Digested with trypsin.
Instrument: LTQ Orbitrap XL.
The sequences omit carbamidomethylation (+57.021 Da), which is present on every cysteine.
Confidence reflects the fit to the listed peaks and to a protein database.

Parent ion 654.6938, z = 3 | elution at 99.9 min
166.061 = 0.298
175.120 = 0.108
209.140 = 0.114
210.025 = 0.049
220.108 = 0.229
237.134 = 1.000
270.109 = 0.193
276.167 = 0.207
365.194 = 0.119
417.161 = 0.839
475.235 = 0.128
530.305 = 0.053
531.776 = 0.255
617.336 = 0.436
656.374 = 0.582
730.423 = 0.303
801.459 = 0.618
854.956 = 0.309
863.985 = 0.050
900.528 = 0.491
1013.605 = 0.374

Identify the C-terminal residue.
Arginine, written R.

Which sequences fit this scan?
VHQGFDHKLVALSAGVQR (very high, 99%)

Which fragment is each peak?
y1+ 175.120 | a2+ 209.140 | b2+ 237.134 | b3+ 365.194 | b8++ 475.235 | y5+ 530.305 | b9++ 531.776 | y6+ 617.336 | y7+ 730.423 | y8+ 801.459 | y16-NH3++ 854.956 | y9+ 900.528 | y10+ 1013.605

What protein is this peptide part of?
Phosphoenolpyruvate synthase (ppsA, Q88L53), residues 172 to 189.

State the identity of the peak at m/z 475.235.
At m/z 475.235 the ion is b8++, which denotes the first 8 residues (VHQGFDHK), charge 2+.

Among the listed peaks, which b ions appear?
b2, b3, b8 and b9.